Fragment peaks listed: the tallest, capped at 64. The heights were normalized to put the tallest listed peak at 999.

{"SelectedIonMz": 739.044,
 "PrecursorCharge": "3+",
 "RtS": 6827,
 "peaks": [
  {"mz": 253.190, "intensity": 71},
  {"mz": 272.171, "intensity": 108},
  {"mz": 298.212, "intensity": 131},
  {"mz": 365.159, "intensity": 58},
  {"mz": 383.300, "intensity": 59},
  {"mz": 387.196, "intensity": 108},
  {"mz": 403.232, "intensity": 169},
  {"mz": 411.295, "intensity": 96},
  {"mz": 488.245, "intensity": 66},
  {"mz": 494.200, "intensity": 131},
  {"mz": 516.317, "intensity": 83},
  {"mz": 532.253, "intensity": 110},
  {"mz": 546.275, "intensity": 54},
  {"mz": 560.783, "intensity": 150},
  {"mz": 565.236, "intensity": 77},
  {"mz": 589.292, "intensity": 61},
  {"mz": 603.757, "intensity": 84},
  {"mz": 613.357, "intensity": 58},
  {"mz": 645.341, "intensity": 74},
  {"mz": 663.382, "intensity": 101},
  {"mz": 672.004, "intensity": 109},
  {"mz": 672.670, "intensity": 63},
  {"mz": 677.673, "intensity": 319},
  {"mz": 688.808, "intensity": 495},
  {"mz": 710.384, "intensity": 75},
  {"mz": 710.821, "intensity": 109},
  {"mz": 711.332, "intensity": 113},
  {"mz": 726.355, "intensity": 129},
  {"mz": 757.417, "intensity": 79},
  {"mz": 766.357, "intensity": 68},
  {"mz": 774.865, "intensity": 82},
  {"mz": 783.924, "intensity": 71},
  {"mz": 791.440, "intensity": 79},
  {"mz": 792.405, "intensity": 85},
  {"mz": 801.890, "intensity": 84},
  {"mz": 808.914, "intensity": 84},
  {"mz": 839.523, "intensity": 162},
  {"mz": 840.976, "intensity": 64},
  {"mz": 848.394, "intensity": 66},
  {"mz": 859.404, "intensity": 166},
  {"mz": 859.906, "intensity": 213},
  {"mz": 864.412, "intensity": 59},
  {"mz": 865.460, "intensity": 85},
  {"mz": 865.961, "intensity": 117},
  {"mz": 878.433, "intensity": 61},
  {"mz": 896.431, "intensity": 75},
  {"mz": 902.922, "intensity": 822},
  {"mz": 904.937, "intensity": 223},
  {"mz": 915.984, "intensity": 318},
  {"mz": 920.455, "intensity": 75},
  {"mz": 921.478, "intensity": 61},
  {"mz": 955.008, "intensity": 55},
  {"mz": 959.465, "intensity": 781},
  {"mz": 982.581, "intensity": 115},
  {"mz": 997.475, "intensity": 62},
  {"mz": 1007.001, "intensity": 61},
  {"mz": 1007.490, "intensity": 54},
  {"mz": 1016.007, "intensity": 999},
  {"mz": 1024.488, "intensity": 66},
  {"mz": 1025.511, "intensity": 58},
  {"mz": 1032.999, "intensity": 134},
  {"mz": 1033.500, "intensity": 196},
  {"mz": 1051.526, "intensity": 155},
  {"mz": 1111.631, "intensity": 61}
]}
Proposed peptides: {"IAILSDILGIEDHLGDMDFK": "45%", "IAILSDILGLEDHLGDMDFK": "45%"}
These differ only by I and L, which have the same mass.
Fragment ions (first sequence): 298.212 b3, 383.300 a4, 411.295 b4, 603.757 y10^2, 613.357 b6, 677.673 y18^3, 688.808 y12^2, 801.890 y14^2, 839.523 b8, 859.404 y15^2, 859.906 y15^2+i, 902.922 y16^2, 959.465 y17^2, 1007.001 y18-18^2, 1007.490 y18-17^2, 1016.007 y18^2, 1051.526 y19^2

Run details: The proteins were cleaved with trypsin. Spectra from LTQ Orbitrap Velos, fragmentation method CID.